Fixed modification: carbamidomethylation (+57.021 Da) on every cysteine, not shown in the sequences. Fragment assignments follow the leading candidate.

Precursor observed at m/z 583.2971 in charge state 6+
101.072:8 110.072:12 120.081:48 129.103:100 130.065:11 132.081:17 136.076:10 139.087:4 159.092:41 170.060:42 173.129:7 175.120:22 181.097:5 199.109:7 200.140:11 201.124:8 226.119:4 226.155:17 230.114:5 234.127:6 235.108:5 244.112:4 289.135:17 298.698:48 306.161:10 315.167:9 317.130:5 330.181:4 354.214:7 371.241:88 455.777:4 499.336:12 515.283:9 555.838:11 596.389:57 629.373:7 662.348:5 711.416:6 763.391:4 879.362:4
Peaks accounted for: 175.120 [y1 +R] | 371.241 [y3 +PV] | 499.336 [y4 +K] | 596.389 [y5 +P] | 298.698 [y5(2+)] | 711.416 [y6 +D] | 455.777 [y8(2+) +AK] | 555.838 [y10(2+) +SL] | 629.373 [y11(2+) +F] | 354.214 [y3-NH3] | 306.161 [a2] | 173.129 [internal SL-CO] | 181.097 [internal PT-H2O] | 199.109 [internal PT] | 200.140 [internal AK] | 201.124 [internal SL] | 226.155 [internal KP] | 230.114 [internal QT] | 235.108 [internal FS] | 315.167 [internal AKD] | 101.072 [immonium Q] | 110.072 [immonium H] | 120.081 [immonium F] | 136.076 [immonium Y] | 159.092 [immonium W]
Peptide: WFDSNYHYVKPTLQDNQTFSLAKDPKPVR
Confidence in the match: highly likely, 90%
Modified residues: none | Molecular formula: C161H236N42O46 | Calculated mass: 3493.7419 Da | Intensity explained: 66% | Source protein: 5-methyltetrahydropteroyltriglutamate--homocysteine S-methyltransferase (met-8, Q1K5P6) | Location: 116-144 | Species: Neurospora crassa | Order not shown by the fragments: W1-T18, S20-L21, A22-K23, P27-V28

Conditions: The sample under study is from Neurospora crassa. Conditions of this sample: strain: FGSC 2489; genotype: wild type; medium: Vogel's salts, pre-grown on 2% sucrose; treatment: D-xylose; dose: 2 mM; time: 2 minute. Cleavage enzyme: trypsin. Instrument used: Q Exactive.